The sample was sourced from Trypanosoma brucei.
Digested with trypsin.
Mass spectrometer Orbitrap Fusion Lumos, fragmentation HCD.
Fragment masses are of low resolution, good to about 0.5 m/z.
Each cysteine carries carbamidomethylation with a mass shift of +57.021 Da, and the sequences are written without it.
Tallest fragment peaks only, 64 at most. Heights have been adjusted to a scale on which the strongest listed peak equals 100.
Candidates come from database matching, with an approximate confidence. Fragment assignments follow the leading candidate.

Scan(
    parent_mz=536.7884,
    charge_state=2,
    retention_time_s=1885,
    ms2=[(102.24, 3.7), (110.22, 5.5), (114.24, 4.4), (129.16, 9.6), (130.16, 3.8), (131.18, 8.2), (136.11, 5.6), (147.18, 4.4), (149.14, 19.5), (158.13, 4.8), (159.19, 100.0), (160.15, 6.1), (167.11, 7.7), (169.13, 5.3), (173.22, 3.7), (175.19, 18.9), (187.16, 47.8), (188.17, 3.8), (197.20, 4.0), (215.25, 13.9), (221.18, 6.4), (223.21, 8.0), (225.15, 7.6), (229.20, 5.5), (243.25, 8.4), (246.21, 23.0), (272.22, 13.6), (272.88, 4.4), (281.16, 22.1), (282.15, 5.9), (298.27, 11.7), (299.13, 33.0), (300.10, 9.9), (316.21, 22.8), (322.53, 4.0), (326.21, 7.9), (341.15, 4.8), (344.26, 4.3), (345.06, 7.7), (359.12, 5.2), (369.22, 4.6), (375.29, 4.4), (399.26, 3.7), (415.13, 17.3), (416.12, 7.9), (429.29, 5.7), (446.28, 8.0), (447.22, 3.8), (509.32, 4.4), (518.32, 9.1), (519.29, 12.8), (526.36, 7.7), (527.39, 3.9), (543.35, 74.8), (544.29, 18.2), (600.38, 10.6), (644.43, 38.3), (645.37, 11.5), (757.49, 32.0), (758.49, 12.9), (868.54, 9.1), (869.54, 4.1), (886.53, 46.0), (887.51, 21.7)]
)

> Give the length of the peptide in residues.
Length: 10 residues.

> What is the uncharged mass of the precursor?
A neutral mass of 1071.562 Da follows from (m/z − 1.00728) × 2.

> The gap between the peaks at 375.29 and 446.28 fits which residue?
The residue mass of alanine (A) is 71.04, which matches the gap of 70.99.

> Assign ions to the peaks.
158.13 = y1-NH3 | 159.19 = a2 | 169.13 = b2-H2O | 175.19 = y1 | 187.16 = b2 | 229.20 = y2-NH3 | 246.21 = y2 | 272.22 = y5^2 | 298.27 = b3-H2O | 316.21 = b3 | 375.29 = y3 | 446.28 = y4 | 526.36 = y5-NH3 | 543.35 = y5 | 544.29 = y5 isotope | 644.43 = y6 | 645.37 = y6 isotope | 757.49 = y7 | 758.49 = y7 isotope | 868.54 = y8-H2O | 886.53 = y8 | 887.51 = y8 isotope

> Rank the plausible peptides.
SVELTPAEAR
Certainty: 0.99
Other possibilities: none close